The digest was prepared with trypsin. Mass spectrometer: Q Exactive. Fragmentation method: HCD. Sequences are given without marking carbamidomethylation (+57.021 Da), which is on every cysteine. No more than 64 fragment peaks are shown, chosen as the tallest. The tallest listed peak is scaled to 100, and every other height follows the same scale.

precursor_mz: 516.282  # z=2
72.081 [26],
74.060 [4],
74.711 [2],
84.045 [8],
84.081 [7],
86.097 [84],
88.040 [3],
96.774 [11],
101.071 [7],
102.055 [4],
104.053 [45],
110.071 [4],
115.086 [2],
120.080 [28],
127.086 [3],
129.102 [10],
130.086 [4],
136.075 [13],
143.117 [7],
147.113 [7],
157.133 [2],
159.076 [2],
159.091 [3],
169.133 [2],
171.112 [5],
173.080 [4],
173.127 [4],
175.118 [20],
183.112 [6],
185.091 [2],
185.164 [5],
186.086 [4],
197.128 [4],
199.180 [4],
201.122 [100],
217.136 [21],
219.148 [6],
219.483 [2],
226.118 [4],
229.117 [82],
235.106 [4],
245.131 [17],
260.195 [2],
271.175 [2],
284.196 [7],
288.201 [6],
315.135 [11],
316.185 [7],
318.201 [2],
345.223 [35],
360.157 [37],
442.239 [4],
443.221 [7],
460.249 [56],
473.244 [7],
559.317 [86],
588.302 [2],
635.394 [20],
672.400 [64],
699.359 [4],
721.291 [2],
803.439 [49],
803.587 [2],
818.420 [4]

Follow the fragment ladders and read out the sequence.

At charge 2+, a precursor m/z of 516.282 gives a neutral mass of 1030.549 Da.

y series, C-terminal end first, starting from the mass of water plus a proton (19.018):
y1 175.118: +156.100 = R
y2 288.201: +113.083 = L/I
y3 345.223: +57.022 = G
y4 460.249: +115.026 = a mass that would fit D
y5 559.317: +99.068 = V
y6 672.400: +113.083 = L/I
y7 803.439: +131.039 = M
Gap between the last y ion and the whole peptide (MH+): 228.12 = perhaps D + L/I, or E + V (order unknown)

Series: b; read from: N-terminus; start: a proton (1.007):
b2 229.117: +228.110 = perhaps D + L/I, or E + V, or M + P (order unknown)
b3 360.157: +131.040 = M
b4 473.244: +113.087 = L/I

Partial sequence: <gap 228.110>MLV<gap 115.026>GLR. L is written for L/I.

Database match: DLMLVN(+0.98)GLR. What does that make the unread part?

228.110 Da is DL, whose residues add up to 228.111.
115.026 Da is N(+0.98), whose residues add up to 115.027.
Calculated mass 1030.548 Da; observed 1030.549 Da.

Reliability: very strong
Identified fragments: Imm-V at 72.081, Imm-L/I at 86.097, a1 at 88.040, Imm-M at 104.053, int(GL-CO) at 143.117, int(GL) at 171.112, y1 at 175.118, a2 at 201.122, int(LM-CO) at 217.136, b2 at 229.117, int(LM) at 245.131, y2-NH3 at 271.175, y2 at 288.201, y3 at 345.223, b3 at 360.157, y4-H2O at 442.239, y4-NH3 at 443.221, y4 at 460.249, b4 at 473.244, y5 at 559.317, y6 at 672.400, y7 at 803.439